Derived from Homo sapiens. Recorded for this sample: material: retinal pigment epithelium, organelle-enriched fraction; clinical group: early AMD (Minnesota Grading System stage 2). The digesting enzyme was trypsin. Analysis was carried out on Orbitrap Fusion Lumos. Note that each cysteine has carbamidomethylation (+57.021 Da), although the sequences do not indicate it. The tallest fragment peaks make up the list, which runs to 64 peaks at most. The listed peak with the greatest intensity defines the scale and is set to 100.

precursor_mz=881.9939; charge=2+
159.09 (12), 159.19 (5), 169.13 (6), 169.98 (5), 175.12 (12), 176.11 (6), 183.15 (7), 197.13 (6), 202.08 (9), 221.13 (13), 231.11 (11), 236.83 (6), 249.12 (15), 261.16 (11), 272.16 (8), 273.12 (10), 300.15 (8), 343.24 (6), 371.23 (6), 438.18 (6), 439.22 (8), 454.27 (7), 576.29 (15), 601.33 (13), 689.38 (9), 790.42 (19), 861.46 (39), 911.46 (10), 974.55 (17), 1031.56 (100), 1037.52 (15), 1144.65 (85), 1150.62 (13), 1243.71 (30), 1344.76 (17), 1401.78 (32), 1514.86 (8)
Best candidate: FTLGTVLGLATLHTYR
Match confidence: confident
Chemical formula: C82H131N21O22; Calculated mass: 1761.9778 Da; Share of listed intensity explained: 74%; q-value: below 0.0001; Protein: Sphingosine kinase 2 (SPHK2, Q9NRA0); Measured neutral mass: 1761.973 Da; Order taken from the database: F1-T2, H13-Y15
Fragment ions:
m/z 175.12: y1+
m/z 221.13: a2+
m/z 231.11: b2-H2O+
m/z 249.12: b2+
m/z 272.16: internal TLG
m/z 371.23: internal LGTV
m/z 576.29: y4+
m/z 601.33: b6-H2O+
m/z 689.38: y5+
m/z 790.42: y6+
m/z 861.46: y7+
m/z 974.55: y8+
m/z 1031.56: y9+
m/z 1144.65: y10+
m/z 1243.71: y11+
m/z 1344.76: y12+
m/z 1401.78: y13+
m/z 1514.86: y14+